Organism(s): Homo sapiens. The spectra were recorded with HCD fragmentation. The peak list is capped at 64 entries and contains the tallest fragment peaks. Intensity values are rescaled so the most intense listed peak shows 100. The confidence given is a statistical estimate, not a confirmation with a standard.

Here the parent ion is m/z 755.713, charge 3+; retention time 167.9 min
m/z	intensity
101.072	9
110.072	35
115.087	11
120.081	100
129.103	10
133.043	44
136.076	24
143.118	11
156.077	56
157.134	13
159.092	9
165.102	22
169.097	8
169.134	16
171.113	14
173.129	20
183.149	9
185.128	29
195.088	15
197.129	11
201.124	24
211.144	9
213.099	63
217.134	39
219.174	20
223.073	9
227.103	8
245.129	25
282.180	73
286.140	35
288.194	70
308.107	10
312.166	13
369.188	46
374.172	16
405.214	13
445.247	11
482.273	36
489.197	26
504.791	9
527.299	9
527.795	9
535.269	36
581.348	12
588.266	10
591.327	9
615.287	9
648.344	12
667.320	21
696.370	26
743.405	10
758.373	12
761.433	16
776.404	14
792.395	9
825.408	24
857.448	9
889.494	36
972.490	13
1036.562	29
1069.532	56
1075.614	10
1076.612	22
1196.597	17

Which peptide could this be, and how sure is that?
LSGPVHGLQFC(cam)PFEDVLGVGH
Confidence: 99%

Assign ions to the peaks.
mz,ion
101.072,imm(Q)
110.072,imm(H)
120.081,imm(F)
133.043,imm(C(cam))
143.118,GL-CO internal
156.077,y1
169.134,PV-CO internal
171.113,GL internal
173.129,a2
195.088,y2-H2O
197.129,PV internal
201.124,b2
213.099,y2
217.134,PF-CO internal
245.129,PF internal
308.107,FC(cam) internal
312.166,y3
369.188,y4
374.172,PFE internal
445.247,b9 2+
482.273,y5
489.197,PFED internal
535.269,y10 2+
581.348,y6
588.266,PFEDV internal
591.327,b6
615.287,y11 2+
648.344,b7
696.370,y7
761.433,b8
825.408,y8
889.494,b9
972.490,y9
1036.562,b10
1069.532,y10
1196.597,b11

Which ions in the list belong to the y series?
y1, y2, y3, y4, y5, y6, y7, y8, y9, y10 and y11.

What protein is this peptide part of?
WD repeat-containing protein 46 (WDR46, O15213), residues 446 to 466.

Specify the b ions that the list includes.
b2, b6, b7, b8, b9, b10 and b11.